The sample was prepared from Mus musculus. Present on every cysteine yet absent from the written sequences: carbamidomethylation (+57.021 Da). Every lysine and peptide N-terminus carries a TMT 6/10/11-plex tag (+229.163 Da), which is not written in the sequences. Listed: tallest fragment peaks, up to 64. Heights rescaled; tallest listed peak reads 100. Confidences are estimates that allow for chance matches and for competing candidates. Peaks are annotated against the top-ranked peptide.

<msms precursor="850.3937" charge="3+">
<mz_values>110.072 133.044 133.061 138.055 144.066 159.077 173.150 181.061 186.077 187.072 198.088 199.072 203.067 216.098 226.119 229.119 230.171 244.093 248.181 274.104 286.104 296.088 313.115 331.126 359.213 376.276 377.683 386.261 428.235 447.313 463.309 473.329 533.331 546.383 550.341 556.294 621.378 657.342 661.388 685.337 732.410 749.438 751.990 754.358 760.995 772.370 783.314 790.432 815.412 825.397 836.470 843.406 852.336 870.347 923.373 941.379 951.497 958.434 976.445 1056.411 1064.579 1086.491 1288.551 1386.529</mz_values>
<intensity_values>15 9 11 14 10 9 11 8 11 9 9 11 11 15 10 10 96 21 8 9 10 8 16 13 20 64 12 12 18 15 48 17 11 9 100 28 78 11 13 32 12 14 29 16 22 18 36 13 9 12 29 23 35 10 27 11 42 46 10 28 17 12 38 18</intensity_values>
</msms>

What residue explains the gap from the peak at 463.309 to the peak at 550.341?
It works out to 87.032, which fits serine (S) (residue mass 87.032).

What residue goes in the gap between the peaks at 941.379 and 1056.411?
Between the peaks lies a gap of 115.032, matching aspartate (D), for which the residue mass is 115.027.

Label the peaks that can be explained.
internal-SA at 159.077; internal-AD at 187.072; internal-QS-H2O at 198.088; internal-SD at 203.067; internal-QS at 216.098; internal-ID at 229.119; cleaved tag at 230.171; internal-DQ at 244.093; internal-SAD at 274.104; internal-DQS-H2O at 313.115; internal-DQS at 331.126; b1 at 359.213; y1 at 376.276; b2-H3PO4 at 428.235; y2 at 463.309; y3 at 550.341; b3-H3PO4 at 556.294; y4 at 621.378; b4-H3PO4 at 685.337; y5-NH3 at 732.410; y5 at 749.438; b5-H3PO4 at 772.370; b4 at 783.314; y6 at 836.470; b6-H3PO4 at 843.406; b5-H2O at 852.336; b5 at 870.347; b6-H2O at 923.373; b6 at 941.379; y7 at 951.497; b7-H3PO4 at 958.434; b7 at 1056.411; y8 at 1064.579; b8-H3PO4 at 1086.491; b10-H3PO4 at 1288.551; b10 at 1386.529

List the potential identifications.
ES(+79.97)QESADQSDVIDSQASSK [0.99]

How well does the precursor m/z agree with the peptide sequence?
Against the calculated m/z of 850.3934, the error is +0.4 ppm.